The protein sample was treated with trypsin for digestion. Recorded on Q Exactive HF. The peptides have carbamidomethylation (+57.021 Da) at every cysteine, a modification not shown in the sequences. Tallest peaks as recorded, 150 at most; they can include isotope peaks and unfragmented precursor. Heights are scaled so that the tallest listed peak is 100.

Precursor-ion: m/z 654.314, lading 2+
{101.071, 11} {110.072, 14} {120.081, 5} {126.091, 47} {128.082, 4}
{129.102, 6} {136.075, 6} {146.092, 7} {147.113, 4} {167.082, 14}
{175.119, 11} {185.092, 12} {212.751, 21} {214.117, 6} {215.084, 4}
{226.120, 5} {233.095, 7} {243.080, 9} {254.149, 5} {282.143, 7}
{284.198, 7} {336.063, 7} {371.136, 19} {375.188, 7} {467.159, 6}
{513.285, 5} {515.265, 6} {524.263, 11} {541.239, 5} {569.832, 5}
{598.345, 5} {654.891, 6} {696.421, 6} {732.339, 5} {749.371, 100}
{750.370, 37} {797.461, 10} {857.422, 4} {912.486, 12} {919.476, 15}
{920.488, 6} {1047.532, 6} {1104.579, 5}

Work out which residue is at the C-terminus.
Arginine, i.e. R.

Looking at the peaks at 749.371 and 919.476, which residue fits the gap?
The spacing comes out at 170.105. That corresponds to lysine (K) with acetylation, residue mass 170.106.

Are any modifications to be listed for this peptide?
Yes. To be listed: acetylation on K4.

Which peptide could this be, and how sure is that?
EMQK(+42.01)PQWYR (99%)

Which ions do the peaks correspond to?
101.071: Imm-Q
126.091: Imm-K(ac)-NH3
136.075: Imm-Y
175.119: y1
226.120: int. PQ
233.095: a2
243.080: b2-H2O
371.136: b3-H2O
375.188: y5(2+)
524.263: y3
541.239: b4-H2O
732.339: y5-NH3
749.371: y5
750.370: y5 M+1
919.476: y6
1047.532: y7

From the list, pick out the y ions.
y1, y3, y5, y6 and y7.

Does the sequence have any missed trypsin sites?
None were missed.

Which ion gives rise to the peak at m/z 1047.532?
Assignment for m/z 1047.532: y7, i.e. the last 7 residues (QKPQWYR), charge 1+.